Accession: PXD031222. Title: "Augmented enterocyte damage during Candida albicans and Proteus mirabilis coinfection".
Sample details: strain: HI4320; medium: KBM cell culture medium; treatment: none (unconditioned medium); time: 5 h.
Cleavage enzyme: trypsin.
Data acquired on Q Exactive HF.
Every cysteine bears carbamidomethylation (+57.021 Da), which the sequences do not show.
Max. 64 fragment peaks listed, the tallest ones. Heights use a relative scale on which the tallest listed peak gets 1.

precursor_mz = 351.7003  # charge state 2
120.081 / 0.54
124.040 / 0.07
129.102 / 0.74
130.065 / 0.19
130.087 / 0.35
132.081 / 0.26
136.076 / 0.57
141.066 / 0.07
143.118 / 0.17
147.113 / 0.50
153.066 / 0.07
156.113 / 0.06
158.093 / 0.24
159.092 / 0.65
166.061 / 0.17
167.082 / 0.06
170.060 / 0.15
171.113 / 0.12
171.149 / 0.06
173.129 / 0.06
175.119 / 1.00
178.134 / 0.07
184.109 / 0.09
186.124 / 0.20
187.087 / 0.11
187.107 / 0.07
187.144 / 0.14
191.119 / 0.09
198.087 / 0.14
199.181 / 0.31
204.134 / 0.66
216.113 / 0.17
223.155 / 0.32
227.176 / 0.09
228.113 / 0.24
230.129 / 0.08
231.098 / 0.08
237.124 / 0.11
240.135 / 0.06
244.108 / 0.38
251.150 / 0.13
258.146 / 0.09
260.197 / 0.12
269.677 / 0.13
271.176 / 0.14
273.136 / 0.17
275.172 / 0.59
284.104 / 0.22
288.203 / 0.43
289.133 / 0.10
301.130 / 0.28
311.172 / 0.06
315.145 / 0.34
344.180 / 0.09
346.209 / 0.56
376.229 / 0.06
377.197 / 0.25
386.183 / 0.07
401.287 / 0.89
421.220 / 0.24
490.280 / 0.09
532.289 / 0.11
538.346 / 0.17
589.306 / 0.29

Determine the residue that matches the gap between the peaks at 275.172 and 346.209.
That is a gap of 71.037, so it matches alanine (A) (residue mass 71.037).

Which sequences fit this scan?
1. LGWAAGK, 0.99

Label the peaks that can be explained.
129.102 y1-H2O, 130.087 y1-NH3, 143.118 a2, 147.113 y1, 159.092 immonium W, 171.113 b2, 186.124 y2-H2O, 187.107 y2-NH3, 204.134 y2, 258.146 y3-NH3, 275.172 y3, 315.145 int(GWA), 346.209 y4, 386.183 int(GWAA), 532.289 y5, 589.306 y6